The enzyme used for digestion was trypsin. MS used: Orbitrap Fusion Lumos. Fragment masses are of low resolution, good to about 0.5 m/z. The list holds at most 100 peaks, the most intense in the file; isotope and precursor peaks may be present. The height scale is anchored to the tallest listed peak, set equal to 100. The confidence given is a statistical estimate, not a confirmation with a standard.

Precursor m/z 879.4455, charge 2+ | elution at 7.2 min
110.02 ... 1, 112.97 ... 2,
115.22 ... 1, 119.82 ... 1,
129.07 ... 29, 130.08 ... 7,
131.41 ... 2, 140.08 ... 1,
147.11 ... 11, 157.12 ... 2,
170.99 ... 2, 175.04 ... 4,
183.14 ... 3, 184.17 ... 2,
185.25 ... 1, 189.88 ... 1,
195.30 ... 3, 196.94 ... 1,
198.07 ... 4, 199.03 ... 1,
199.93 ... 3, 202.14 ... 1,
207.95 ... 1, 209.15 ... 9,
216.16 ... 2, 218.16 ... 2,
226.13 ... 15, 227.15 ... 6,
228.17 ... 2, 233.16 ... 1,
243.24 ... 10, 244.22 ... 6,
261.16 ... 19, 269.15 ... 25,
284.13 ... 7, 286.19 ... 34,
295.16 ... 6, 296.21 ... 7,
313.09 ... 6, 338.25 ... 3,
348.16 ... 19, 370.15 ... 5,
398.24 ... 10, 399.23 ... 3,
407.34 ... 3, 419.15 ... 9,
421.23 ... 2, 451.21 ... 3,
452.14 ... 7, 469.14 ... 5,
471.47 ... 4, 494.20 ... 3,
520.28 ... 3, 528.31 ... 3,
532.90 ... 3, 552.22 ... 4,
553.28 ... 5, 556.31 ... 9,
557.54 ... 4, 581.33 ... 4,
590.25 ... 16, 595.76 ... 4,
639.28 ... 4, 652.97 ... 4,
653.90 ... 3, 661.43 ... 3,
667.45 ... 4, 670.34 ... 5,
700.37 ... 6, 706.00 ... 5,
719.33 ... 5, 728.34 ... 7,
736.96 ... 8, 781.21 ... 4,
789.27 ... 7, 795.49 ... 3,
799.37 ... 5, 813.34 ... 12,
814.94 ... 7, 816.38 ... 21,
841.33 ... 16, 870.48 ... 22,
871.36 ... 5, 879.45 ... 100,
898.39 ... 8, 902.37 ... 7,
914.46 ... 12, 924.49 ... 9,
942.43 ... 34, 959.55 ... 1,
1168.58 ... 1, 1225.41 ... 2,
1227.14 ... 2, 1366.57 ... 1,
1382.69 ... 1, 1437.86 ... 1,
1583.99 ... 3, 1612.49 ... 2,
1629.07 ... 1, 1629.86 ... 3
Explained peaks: 147.11 y(1) +K, 261.16 y(2) +N, 348.16 y(3) +S, 419.15 y(4) +A, 590.25 y(6) +GN, 719.33 y(7) +E, 816.38 y(8) +P, 736.96 y(14)++, 814.94 y(15)++ +R, 286.19 b(2) +ER, 581.33 b(5) +PPT, 728.34 b(6) +F, 841.33 b(7) +L, 942.43 b(8) +T, 520.28 b(9)++ +P, 1168.58 b(10) +E, 670.34 b(12)++ +GN, 706.00 b(13)++ +A, 129.07 y(1)-H2O, 799.37 y(8)-NH3, 269.15 b(2)-NH3, 924.49 b(8)-H2O, 553.28 a(5), 700.37 a(6), 1382.69 a(13), 870.48 precursor-H2O++
Proposed sequence: ERPPTFLTPEGNASNK
Confidence: 99%
Modified residues: none
Chemical formula: C76H120N22O26
Explained intensity: 46%
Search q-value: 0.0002
Precursor neutral mass: 1756.876 Da